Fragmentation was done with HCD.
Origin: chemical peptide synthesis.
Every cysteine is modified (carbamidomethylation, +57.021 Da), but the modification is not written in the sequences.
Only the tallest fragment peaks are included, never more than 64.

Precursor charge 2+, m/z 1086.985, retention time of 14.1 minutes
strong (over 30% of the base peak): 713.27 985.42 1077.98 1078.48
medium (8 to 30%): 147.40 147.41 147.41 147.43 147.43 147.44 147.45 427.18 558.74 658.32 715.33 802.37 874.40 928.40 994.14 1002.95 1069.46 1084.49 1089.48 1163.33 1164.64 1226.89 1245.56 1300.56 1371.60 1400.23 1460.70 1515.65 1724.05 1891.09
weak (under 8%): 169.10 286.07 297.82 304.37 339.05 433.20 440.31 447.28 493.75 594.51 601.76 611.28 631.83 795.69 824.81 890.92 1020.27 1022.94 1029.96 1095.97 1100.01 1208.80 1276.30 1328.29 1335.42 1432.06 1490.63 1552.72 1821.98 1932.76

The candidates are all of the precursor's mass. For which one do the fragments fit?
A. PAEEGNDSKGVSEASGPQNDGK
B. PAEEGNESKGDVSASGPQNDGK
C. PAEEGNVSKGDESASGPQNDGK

(A)

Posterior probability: 99%
Explained peaks:
ion	m/z
b(2)	169.10
b(4)	427.18
y(4)	433.20
y(6)	658.32
b(7)	713.27
y(7)	715.33
y(8)	802.37
b(9)	928.40
b(10)	985.42
y(20)²⁺	1002.95
y(21)-NH3²⁺	1029.96
prec-H2O²⁺	1077.98
prec-NH3²⁺	1078.48
b(11)	1084.49
y(11)	1089.48
y(13)	1245.56
b(13)	1300.56
b(14)	1371.60
y(15)	1460.70
b(16)	1515.65